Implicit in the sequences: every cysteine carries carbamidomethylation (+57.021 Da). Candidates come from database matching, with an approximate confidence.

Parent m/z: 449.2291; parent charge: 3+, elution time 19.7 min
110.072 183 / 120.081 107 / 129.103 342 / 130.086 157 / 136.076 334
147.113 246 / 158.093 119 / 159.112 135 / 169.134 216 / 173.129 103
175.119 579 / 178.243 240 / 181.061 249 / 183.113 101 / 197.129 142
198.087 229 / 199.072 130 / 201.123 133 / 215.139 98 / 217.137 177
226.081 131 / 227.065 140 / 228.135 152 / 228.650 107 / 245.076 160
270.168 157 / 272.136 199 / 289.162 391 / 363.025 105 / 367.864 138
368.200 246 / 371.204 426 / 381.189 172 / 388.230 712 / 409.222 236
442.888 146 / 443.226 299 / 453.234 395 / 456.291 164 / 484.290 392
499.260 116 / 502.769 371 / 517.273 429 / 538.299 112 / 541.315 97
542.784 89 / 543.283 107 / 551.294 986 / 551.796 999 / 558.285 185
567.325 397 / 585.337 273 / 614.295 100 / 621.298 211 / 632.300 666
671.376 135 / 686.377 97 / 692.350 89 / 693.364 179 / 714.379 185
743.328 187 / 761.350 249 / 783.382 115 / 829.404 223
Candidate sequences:
1. VRDLTEDEVNR (99%)
Molecular formula: C54H92N18O22; Explained intensity: 40%; Cleavages seen: 8 of 10; From protein: Small ribosomal subunit protein uS13 (rpsM, Q2RFS3); Measured neutral mass: 1344.665 Da; Stretches of unproven order: V1-D3
Fragment ions:
  175.12 y1
  289.16 y2
  388.23 y3
  517.27 y4
  632.30 y5
  761.35 y6
  371.20 b3
  484.29 b4
  585.34 b5
  714.38 b6
  829.40 b7
  158.09 y1-NH3
  272.14 y2-NH3
  499.26 y4-H2O
  614.30 y5-H2O
  743.33 y6-H2O
  120.08 b2-NH3++
  567.33 b5-H2O
  456.29 a4
  443.23 parent-H2O+++

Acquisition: The sample was sourced from Moorella thermoacetica ATCC 39073. Sample conditions: strain: ATCC 39073. Digestion of the proteins employed trypsin. Spectra from Orbitrap Fusion Lumos, fragmentation method HCD.